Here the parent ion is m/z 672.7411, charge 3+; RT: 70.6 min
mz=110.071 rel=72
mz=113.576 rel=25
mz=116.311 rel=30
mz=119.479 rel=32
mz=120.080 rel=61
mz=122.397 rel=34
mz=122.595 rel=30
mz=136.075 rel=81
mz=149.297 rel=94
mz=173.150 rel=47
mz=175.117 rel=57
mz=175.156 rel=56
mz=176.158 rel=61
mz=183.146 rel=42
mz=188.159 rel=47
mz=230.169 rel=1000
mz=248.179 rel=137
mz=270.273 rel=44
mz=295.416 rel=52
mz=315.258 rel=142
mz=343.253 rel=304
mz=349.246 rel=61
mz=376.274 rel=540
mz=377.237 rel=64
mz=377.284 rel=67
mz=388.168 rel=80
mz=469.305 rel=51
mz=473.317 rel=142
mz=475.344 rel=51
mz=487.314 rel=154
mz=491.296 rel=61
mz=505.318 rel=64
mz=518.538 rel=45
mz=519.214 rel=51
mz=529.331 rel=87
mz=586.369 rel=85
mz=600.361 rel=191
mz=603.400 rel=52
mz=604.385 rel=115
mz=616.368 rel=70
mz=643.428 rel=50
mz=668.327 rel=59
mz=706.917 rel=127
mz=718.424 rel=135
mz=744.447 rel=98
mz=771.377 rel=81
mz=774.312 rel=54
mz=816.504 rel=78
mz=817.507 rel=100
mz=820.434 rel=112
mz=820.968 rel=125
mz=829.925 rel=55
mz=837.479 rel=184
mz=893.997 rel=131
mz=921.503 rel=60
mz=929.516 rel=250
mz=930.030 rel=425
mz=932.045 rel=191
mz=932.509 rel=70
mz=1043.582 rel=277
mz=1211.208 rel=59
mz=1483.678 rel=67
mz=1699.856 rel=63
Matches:
* (+229.16)-LWSK(+229.16)PEVNLDK(+229.16) | confident, 99%
Modifications: a TMT 6/10/11-plex tag on the N-terminus, a TMT 6/10/11-plex tag on K4 and a TMT 6/10/11-plex tag on K11
Share of listed intensity explained: 56%
Cleavages seen: 9 of 10
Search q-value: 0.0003
Protein: Versican core protein (Vcan, Q62059)
Species: Mus musculus
Precursor neutral mass: 2015.201 Da
Residues whose order the peaks leave open: P5-E6
Annotated peaks: 230.169 is cleaved tag, 315.258 is a1, 343.253 is b1, 376.274 is y1, 487.314 is b4^2, 491.296 is y2, 529.331 is b2, 586.369 is y3-18, 600.361 is b6^2, 604.385 is y3, 616.368 is b3, 668.327 is internal PEVNLD, 706.917 is b8^2, 718.424 is y4, 744.447 is y9^2, 817.507 is y5, 820.968 is b10^2, 837.479 is y10^2, 929.516 is y6-17, 1043.582 is y7

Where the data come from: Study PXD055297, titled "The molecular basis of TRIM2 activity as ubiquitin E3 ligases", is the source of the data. The study covers Homo sapiens and Mus musculus. Sample conditions: method: TMT isobaric labelling, high pH reversed-phase fractionation, nanoLC-MS/MS DDA; fraction: fraction 7. Proteins were cut into peptides with trypsin. Fragmentation was carried out by HCD.